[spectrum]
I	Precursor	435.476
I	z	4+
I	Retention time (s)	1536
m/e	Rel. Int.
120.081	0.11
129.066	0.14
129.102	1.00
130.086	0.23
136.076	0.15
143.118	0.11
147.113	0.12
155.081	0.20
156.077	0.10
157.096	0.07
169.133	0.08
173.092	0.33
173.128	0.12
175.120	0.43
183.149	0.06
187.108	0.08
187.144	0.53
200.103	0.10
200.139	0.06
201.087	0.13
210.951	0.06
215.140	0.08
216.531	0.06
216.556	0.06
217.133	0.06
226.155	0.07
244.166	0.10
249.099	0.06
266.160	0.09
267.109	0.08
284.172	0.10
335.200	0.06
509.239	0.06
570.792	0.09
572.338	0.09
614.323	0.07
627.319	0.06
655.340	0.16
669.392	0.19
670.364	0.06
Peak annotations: {"y1+": 175.12, "y9++": 570.79, "y11++": 670.36, "b2+": 201.09, "a2+": 173.09}
Rank 1: AEAGAAKEHEETLARR (high)
Modified residues: none; Theoretical neutral mass: 1737.8758 Da; Matched intensity: 18%; Backbone bonds with an ion: 4 of 15; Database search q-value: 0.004; Precursor neutral mass: 1737.875 Da; Order not fixed by the main ion series: A1-E2, A3-A5, A6-K7, E8-R15

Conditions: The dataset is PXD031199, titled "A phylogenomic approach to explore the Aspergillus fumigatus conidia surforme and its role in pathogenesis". Sample conditions: material: conidial surface peptides (trypsin shaving); medium: potato dextrose agar. Peptides were produced with trypsin as the protease. The instrument used was Q Exactive HF.